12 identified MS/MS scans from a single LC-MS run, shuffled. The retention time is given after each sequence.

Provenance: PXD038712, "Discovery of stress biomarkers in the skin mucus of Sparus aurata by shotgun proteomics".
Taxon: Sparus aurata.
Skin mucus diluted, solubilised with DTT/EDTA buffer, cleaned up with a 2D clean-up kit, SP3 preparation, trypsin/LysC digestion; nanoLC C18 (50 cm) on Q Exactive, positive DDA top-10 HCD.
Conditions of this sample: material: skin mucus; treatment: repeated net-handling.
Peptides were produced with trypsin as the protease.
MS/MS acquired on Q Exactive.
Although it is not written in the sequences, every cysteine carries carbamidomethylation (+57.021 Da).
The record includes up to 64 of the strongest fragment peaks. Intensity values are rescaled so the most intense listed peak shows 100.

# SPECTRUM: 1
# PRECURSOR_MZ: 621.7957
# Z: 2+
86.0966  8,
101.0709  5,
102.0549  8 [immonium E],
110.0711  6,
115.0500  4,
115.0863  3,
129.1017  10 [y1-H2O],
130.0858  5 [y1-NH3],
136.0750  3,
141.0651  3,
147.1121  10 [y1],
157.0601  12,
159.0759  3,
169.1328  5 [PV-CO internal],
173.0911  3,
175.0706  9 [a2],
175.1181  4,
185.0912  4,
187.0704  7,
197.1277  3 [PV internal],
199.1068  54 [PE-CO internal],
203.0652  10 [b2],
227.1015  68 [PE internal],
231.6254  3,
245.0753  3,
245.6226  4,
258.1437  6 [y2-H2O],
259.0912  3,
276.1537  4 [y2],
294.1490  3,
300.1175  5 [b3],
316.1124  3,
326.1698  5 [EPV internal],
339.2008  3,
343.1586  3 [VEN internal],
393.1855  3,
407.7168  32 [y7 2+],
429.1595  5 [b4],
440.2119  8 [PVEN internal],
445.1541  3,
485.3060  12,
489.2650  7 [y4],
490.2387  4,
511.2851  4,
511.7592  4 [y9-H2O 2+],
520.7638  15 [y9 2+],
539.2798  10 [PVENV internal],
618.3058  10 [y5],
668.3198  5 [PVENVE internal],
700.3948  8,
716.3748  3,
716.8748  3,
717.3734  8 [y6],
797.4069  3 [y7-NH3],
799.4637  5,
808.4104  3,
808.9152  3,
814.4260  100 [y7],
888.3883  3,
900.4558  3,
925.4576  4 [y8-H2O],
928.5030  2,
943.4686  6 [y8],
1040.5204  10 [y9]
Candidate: SDPEPVENVEK
Confidence: confident
RT (min): 27.7

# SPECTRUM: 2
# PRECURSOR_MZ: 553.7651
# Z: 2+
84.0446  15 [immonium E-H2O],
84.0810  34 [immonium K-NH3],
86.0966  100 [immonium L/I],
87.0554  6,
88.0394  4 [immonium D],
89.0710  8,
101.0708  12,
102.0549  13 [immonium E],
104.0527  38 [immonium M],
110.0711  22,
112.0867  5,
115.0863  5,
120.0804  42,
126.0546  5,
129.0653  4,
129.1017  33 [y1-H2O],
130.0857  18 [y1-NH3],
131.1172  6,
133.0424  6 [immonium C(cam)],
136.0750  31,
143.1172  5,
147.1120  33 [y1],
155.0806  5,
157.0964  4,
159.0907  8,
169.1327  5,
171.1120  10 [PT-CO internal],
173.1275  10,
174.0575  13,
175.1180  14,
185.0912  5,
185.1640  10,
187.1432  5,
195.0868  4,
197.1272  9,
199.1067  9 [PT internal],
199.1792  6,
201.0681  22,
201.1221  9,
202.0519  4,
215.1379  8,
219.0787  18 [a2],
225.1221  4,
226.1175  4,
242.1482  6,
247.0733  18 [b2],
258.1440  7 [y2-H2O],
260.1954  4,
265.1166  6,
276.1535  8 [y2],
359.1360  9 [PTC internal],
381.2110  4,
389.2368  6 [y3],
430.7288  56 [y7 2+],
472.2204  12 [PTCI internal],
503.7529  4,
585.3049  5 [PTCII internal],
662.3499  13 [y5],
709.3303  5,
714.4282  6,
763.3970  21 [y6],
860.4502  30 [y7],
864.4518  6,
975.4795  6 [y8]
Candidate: MDPTCIIEK
Confidence: confident
RT (min): 66.6

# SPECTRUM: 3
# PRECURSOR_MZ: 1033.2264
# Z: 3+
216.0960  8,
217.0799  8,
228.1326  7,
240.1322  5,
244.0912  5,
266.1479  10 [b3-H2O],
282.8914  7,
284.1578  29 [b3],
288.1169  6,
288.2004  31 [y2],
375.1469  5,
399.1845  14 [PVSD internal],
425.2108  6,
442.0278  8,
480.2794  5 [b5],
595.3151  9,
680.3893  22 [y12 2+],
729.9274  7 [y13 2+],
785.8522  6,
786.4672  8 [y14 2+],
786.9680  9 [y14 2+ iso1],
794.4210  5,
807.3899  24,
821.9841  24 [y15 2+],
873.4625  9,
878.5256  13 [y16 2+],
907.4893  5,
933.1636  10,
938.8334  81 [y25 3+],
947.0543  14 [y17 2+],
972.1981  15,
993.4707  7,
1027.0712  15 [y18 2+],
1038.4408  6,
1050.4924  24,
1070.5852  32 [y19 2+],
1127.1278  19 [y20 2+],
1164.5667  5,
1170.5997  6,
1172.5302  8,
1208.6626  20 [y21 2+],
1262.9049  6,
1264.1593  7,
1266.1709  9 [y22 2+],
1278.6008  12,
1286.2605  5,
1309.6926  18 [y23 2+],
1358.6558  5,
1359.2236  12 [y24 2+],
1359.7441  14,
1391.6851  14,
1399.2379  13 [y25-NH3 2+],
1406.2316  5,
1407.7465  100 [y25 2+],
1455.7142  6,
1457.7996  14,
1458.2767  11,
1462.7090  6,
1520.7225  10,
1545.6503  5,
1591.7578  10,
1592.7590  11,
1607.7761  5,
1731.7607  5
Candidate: SPVPVSDYLSCHLALVPAHAIVTRPEIR
Confidence: confident
RT (min): 139.8

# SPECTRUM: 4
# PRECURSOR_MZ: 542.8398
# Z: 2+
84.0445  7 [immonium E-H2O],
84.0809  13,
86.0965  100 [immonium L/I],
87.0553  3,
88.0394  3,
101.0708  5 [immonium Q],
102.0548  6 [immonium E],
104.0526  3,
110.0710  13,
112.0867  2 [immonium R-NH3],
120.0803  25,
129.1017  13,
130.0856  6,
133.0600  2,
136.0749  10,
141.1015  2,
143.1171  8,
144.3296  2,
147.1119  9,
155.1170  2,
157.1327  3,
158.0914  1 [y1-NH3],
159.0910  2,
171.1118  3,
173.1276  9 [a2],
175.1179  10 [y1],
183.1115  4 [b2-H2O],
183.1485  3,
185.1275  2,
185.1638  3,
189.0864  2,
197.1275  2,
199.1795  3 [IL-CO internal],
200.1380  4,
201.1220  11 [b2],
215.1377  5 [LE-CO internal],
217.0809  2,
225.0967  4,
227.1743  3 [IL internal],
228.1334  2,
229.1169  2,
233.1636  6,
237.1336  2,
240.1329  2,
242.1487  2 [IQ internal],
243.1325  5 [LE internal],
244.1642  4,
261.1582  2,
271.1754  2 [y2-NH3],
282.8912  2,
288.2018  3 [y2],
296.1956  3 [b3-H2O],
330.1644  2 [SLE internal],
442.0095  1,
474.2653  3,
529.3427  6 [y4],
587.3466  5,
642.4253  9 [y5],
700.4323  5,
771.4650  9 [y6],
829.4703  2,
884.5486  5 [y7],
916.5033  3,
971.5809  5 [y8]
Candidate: LSLEIQILR
Confidence: confident
Likely also present: GLSELLEIGR, 2+, precursor 543.81. Ions: 171.1118 is b2 | 474.2653 is y4 | 587.3466 is y5 | 700.4323 is y6 | 829.4703 is y7 | 916.5033 is y8
RT (min): 121.3

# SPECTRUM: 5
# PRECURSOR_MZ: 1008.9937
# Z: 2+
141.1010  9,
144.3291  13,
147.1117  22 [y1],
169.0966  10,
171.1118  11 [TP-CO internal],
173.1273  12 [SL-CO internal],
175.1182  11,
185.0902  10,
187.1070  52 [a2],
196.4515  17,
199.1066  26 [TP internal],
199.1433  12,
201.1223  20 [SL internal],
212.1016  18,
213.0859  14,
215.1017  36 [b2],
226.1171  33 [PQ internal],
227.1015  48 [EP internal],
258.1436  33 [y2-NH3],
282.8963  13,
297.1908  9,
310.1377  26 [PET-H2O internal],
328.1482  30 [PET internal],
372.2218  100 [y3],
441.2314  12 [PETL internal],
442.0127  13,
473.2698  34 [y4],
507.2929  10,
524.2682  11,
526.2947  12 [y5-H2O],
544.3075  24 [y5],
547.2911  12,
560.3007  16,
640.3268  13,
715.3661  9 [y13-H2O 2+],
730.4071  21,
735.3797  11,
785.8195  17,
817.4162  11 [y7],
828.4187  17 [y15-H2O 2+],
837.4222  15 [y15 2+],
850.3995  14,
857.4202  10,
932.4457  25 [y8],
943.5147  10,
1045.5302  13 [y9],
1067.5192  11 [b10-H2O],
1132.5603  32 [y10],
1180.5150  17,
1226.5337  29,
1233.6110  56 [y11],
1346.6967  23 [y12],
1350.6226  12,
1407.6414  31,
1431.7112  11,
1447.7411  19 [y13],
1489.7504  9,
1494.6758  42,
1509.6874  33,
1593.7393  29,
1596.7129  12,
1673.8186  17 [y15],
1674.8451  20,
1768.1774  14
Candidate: DVEPETLTSLDCIATPQK
Confidence: confident
RT (min): 115.3

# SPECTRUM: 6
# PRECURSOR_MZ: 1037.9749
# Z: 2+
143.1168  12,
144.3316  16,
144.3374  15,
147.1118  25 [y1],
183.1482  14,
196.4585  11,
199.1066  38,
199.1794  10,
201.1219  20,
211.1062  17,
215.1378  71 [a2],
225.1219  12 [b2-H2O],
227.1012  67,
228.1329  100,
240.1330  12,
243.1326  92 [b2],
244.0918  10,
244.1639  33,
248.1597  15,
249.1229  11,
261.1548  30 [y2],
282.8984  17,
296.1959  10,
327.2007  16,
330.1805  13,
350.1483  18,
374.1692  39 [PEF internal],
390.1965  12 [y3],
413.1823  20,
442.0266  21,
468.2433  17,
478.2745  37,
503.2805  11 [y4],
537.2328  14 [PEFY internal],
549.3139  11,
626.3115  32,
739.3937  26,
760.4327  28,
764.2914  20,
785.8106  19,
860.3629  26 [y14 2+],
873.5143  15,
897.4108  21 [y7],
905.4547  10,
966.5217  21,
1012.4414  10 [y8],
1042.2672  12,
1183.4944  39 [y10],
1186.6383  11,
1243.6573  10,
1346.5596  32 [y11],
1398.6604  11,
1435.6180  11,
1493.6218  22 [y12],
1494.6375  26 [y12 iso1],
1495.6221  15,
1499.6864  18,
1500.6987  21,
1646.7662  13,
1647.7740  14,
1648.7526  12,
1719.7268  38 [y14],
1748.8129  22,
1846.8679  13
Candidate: ELIPEFYGNDCSFLENK
Confidence: confident
RT (min): 137.6

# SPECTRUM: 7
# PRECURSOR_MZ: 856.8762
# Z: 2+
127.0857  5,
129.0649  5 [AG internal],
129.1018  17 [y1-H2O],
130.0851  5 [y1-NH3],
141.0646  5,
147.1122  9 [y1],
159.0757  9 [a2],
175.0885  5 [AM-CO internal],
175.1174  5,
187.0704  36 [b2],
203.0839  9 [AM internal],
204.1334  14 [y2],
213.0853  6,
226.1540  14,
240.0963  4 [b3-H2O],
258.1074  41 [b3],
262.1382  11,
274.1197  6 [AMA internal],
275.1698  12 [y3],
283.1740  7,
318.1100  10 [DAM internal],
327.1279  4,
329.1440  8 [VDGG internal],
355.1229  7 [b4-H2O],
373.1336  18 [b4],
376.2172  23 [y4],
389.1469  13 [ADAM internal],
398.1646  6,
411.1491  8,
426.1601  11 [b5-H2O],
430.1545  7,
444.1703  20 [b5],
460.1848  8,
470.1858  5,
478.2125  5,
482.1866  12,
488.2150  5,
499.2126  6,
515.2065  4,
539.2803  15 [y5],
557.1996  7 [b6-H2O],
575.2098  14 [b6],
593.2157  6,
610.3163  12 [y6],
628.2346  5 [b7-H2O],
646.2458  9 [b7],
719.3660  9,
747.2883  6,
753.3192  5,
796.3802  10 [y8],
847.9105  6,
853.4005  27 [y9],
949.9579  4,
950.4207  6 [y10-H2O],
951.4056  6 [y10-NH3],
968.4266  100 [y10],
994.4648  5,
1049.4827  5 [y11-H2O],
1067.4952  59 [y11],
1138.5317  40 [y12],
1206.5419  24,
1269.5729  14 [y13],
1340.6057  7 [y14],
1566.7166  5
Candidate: GEADAMAVDGGEAYTAGK
Confidence: confident
RT (min): 54.6

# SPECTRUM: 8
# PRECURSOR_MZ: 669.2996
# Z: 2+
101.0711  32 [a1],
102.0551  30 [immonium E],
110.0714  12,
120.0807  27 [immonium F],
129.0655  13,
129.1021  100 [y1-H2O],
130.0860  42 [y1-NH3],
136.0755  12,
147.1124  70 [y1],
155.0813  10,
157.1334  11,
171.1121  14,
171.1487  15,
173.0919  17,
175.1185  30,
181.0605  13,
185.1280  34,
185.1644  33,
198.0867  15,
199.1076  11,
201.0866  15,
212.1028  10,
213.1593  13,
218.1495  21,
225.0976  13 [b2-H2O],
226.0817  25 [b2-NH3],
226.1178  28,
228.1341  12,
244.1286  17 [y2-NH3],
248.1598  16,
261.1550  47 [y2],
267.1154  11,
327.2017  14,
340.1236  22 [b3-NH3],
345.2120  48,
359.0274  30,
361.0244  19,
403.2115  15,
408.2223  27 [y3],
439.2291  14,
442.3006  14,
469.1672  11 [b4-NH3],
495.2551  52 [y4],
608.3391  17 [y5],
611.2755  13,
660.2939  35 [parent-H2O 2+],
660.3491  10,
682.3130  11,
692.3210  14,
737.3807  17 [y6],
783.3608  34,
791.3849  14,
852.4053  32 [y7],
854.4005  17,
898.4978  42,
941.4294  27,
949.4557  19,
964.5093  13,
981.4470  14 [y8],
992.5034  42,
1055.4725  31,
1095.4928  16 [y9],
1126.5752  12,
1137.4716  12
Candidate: QNNEDELSFNK
Confidence: confident
RT (min): 43.2

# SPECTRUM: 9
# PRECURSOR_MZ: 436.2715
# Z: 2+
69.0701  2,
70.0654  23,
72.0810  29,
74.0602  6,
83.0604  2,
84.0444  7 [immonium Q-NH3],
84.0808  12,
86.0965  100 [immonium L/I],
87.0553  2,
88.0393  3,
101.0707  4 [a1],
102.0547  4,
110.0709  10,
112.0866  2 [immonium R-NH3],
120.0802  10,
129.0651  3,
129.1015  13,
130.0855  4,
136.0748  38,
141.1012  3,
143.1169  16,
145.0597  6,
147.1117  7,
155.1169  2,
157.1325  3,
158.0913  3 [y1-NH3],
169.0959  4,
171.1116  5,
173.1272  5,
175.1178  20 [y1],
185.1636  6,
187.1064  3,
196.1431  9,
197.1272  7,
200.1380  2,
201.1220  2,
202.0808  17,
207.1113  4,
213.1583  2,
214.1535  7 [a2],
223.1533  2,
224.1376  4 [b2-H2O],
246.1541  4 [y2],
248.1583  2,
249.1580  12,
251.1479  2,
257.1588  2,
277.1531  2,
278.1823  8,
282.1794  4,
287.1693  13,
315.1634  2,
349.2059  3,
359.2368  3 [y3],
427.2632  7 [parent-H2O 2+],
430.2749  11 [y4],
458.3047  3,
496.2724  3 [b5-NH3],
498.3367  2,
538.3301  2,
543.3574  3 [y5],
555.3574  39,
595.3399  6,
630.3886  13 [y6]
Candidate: QLSIAIAR
Confidence: confident
RT (min): 57.9

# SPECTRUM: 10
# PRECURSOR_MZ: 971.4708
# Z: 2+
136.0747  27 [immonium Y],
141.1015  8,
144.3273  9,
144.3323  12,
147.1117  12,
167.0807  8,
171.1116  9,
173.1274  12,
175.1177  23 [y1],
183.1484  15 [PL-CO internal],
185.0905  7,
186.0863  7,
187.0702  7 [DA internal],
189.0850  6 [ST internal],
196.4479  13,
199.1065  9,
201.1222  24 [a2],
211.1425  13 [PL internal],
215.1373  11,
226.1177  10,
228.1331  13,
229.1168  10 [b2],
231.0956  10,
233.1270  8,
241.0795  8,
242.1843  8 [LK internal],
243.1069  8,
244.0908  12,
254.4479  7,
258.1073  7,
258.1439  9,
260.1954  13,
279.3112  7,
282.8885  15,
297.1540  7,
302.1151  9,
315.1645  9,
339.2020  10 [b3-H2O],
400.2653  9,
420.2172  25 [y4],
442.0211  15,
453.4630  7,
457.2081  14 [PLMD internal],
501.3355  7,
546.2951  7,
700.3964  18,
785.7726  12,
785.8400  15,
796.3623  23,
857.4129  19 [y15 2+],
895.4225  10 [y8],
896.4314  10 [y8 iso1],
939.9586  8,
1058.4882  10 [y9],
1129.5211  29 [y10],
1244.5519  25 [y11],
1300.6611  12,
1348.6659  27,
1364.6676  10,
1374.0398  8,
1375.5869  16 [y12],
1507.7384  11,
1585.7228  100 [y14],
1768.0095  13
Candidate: DLKPLMDAYVFNDGSTR
Confidence: confident
RT (min): 123.1

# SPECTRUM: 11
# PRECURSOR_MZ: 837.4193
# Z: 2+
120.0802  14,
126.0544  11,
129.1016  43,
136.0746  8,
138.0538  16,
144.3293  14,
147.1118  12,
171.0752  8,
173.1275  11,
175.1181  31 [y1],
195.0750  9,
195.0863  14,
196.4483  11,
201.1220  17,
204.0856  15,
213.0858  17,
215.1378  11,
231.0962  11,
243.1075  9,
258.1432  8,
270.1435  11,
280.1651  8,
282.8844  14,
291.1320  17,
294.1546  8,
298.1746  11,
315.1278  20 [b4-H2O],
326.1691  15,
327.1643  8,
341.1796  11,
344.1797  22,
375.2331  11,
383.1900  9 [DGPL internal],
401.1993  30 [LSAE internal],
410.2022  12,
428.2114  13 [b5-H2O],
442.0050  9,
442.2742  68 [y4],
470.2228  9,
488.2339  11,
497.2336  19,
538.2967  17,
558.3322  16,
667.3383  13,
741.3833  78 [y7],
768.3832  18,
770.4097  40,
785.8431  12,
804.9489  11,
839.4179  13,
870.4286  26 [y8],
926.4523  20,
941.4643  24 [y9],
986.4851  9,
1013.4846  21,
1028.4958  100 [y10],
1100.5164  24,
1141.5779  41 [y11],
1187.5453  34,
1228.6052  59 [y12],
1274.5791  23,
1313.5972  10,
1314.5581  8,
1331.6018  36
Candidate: TGSSLSLSAEPSDGPLR
Confidence: confident
RT (min): 76.4

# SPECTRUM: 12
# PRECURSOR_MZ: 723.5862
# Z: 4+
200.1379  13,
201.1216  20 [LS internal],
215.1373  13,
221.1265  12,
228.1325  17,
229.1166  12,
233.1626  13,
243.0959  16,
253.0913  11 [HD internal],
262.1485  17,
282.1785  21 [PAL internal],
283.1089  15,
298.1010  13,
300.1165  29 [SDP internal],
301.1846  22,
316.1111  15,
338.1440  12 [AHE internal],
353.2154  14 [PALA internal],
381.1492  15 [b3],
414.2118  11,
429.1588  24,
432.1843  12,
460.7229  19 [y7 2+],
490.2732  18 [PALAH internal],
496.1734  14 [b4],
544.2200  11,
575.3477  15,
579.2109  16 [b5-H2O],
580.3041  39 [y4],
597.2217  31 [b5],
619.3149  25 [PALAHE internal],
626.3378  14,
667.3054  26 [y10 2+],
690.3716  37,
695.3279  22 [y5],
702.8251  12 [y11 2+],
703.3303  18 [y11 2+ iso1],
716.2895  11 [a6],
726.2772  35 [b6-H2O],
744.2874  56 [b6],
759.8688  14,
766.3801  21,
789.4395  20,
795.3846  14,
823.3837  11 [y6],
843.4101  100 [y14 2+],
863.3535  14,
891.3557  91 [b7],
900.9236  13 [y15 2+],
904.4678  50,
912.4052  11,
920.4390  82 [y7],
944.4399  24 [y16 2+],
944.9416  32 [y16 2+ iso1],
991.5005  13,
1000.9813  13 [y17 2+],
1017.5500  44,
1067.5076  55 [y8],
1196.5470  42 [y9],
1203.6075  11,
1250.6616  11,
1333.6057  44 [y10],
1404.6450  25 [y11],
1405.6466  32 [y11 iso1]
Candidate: DQHDTFFLSDPALAHEFPQDYLER
Confidence: confident
RT (min): 141.2